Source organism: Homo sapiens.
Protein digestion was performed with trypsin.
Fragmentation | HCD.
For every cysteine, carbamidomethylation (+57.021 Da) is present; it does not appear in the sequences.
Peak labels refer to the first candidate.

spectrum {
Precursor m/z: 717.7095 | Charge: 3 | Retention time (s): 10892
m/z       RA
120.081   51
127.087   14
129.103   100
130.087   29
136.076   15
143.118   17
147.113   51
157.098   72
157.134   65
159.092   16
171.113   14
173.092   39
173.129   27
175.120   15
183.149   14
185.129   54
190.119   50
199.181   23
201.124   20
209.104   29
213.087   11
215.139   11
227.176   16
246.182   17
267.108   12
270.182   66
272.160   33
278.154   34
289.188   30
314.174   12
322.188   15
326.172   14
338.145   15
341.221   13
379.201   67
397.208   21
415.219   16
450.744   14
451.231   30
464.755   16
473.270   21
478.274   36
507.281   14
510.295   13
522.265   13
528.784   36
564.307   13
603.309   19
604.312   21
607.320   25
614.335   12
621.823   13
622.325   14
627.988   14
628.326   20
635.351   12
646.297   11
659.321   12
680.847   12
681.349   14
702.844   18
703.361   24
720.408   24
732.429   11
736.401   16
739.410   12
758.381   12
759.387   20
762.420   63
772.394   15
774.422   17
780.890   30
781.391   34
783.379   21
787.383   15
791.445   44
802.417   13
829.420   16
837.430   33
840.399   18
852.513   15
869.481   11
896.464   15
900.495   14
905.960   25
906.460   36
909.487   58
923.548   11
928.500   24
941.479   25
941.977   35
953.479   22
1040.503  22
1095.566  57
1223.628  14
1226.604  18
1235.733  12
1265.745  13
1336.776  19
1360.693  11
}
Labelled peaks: [(147.113, "y1"), (278.154, "y2"), (379.201, "y3"), (762.420, "y7"), (909.487, "y8"), (1095.566, "y9"), (1223.628, "y10"), (1360.693, "y11"), (680.847, "y11++"), (905.960, "y15++"), (604.312, "y15+++"), (941.479, "y16++"), (627.988, "y16+++"), (157.098, "b1"), (270.182, "b2"), (341.221, "b3"), (478.274, "b4"), (607.320, "b5"), (720.408, "b6"), (791.445, "b7"), (928.500, "b8"), (464.755, "b8++"), (528.784, "b9++"), (621.823, "b10++"), (780.890, "b13++"), (837.430, "b14++"), (130.087, "y1-NH3"), (603.309, "y10-H2O++"), (129.103, "a1"), (157.134, "int. IA-CO"), (173.129, "int. VT-CO"), (185.129, "int. IA"), (201.124, "int. VT"), (209.104, "int. AH"), (267.108, "int. HE"), (314.174, "int. ELA"), (322.188, "int. IAH"), (338.145, "int. AHE"), (451.231, "int. IAHE"), (120.081, "Imm-F"), (159.092, "Imm-W"), (622.325, "b10++ isotope"), (628.326, "y16+++ isotope"), (681.349, "y11++ isotope"), (781.391, "b13++ isotope"), (906.460, "y15++ isotope"), (941.977, "y16++ isotope")]
Proposed sequence: (+43.01)-IIAHELAHQWFGNLVTMK
Probability: 99%
Mods: carbamylation on the N-terminus
Formula: C99H151N27O25S
Calculated mass: 2150.1095 Da
Share of listed intensity explained: 63%
Cleavages seen: 16 of 17
Taxon: Homo sapiens
Observed mass: 2150.107 Da
Residues whose order the peaks leave open: G12-N13